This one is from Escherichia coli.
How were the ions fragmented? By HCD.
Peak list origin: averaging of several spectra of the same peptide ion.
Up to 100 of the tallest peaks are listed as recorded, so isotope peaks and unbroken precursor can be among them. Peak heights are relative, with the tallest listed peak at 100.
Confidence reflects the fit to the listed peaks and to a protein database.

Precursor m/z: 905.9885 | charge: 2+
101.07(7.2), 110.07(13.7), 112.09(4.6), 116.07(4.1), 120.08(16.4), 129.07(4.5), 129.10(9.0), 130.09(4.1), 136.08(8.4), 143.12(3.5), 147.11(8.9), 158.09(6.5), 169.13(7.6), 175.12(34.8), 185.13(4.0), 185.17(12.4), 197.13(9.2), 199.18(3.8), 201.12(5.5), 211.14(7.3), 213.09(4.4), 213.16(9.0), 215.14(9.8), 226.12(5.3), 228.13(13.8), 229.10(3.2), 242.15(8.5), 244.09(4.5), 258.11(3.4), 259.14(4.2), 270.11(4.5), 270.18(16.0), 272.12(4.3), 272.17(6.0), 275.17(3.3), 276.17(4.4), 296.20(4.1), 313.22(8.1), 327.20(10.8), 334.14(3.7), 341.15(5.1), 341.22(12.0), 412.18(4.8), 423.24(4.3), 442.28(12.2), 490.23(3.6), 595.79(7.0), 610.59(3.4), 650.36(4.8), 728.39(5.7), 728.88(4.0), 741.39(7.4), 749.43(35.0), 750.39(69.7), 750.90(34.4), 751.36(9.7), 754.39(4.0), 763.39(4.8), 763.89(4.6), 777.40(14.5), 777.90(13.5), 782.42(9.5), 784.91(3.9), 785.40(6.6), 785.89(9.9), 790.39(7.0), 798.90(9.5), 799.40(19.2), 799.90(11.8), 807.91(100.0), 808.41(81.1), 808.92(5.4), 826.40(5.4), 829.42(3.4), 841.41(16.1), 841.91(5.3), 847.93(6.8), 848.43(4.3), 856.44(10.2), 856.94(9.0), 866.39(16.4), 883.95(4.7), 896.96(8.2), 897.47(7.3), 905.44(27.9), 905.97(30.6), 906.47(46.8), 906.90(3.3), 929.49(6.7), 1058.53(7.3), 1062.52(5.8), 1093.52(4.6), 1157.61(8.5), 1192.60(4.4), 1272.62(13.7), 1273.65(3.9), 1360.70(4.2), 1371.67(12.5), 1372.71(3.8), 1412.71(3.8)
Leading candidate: VIGAVVDVEFPQDAVPR
Match confidence: confident
Modifications: none | Chemical formula: C82H131N21O25 | Monoisotopic mass: 1809.9625 Da | Organism: Escherichia coli
Fragment matches: 175.12 y1, 272.17 y2, 442.28 y4, 782.42 y7, 929.49 y8, 1058.53 y9, 1157.61 y10, 1272.62 y11, 1371.67 y12, 856.44 y16 2+, 213.16 b2, 270.18 b3, 341.22 b4, 158.09 y1-NH3, 847.93 y16-NH3 2+, 185.17 a2, 313.22 a4, 228.13 internal GAV, 242.15 internal IGA, 327.20 internal GAVV, 341.15 internal PQD, 412.18 internal PQDA, 101.07 immonium Q, 112.09 immonium R-NH3, 120.08 immonium F, 848.43 y16-NH3 2+ 13C, 856.94 y16 2+ 13C